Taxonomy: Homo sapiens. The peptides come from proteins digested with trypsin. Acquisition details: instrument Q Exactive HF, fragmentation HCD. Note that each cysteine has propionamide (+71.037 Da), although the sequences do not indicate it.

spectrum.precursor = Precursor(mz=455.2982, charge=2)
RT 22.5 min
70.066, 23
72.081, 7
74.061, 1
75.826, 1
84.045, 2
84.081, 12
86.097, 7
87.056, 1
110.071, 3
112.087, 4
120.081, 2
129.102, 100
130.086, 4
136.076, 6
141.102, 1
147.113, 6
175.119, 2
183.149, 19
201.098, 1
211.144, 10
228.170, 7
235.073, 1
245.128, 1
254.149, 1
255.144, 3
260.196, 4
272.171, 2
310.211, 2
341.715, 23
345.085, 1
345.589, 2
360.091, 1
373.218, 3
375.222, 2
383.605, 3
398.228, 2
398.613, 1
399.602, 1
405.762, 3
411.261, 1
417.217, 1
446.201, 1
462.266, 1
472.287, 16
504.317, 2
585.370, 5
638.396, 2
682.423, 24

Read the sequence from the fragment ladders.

The precursor's neutral mass is 908.582 Da, given m/z 455.2982 and charge 2+.

y ions: C-terminus first, starting mass water plus a proton (19.018):
y1 175.119: +156.101 = R
y2 272.171: +97.052 = P
y3 373.218: +101.047 = T
y4 472.287: +99.069 = V
y5 585.370: +113.083 = L/I
y6 682.423: +97.053 = P
From the final y ion to the whole peptide (MH+): 227.17 = maybe K + V; order not shown

That gives (227.17 Da)PLVTPR; these steps do not settle the rest. Mass does not tell L from I, so L stands for either.

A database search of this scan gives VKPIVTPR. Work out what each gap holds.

227.17: VK, 227.163 by calculation
The peptide's calculated mass is 908.581 Da.

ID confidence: 0.99
Fragment matches: 70.07 [P immonium], 72.08 [V immonium], 74.06 [T immonium], 84.08 [K-NH3 immonium], 86.10 [L/I immonium], 112.09 [R-NH3 immonium], 175.12 [y(1)], 211.14 [b(2)-NH3], 228.17 [b(2)], 255.14 [y(2)-NH3], 272.17 [y(2)], 310.21 [int. PIV], 341.72 [y(6)²⁺], 373.22 [y(3)], 405.76 [y(7)²⁺], 411.26 [int. PIVT], 472.29 [y(4)], 585.37 [y(5)], 682.42 [y(6)]